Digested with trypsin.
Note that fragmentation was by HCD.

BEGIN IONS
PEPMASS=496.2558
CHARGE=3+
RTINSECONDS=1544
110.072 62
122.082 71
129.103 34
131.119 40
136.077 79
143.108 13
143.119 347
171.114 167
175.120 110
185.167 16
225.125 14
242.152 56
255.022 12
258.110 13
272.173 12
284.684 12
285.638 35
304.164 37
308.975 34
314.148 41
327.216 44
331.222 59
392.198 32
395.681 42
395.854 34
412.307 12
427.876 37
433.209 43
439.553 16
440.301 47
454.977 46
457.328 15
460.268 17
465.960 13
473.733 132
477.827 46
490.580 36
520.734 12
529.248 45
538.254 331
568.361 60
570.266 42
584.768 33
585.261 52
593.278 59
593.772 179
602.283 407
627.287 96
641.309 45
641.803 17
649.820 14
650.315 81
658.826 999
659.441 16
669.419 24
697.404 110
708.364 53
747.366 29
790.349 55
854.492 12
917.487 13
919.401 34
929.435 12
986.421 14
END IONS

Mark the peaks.
110.072 immonium H
136.077 immonium Y
143.119 a2
171.114 b2
175.120 y1
242.152 internal LQ
258.110 internal QE
331.222 y2
392.198 y6²⁺
439.553 y10³⁺
460.268 y3
473.733 y7²⁺
490.580 prec-NH3³⁺
529.248 y8-H2O²⁺
538.254 y8²⁺
593.278 y9-H2O²⁺
593.772 y9-NH3²⁺
602.283 y9²⁺
649.820 y10-H2O²⁺
650.315 y10-NH3²⁺
658.826 y10²⁺
708.364 y11²⁺
929.435 y7-NH3

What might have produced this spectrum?
- AVLQEYGHEERR, high, 99%